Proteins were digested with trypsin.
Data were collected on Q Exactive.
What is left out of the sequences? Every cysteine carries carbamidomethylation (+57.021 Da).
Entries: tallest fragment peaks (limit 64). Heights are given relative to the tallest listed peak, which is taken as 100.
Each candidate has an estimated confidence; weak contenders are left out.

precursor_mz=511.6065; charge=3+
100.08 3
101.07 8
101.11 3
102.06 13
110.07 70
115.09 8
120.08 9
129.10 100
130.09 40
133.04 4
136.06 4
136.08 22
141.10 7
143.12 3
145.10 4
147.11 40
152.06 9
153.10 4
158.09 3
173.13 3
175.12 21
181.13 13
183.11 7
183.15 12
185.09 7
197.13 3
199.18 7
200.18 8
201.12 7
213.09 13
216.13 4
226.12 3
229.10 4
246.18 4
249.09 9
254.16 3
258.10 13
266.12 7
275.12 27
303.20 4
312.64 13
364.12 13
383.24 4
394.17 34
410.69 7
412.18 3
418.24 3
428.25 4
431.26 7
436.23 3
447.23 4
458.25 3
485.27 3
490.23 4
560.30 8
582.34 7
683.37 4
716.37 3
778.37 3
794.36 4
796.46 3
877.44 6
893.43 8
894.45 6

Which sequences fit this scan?
HHHPDITLHQGIK
How sure: 99%

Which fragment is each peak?
101.07 Q immonium; 101.11 K immonium; 110.07 H immonium; 129.10 y1-H2O; 130.09 y1-NH3; 147.11 y1; 275.12 b2; 312.64 b5²⁺; 394.17 b3-H2O; 410.69 b7-H2O²⁺; 412.18 b3; 428.25 y4-NH3; 436.23 int(LHQG); 582.34 y5

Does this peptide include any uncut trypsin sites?
It has none.

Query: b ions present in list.
b2, b3 and b5.

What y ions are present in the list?
y1 and y5.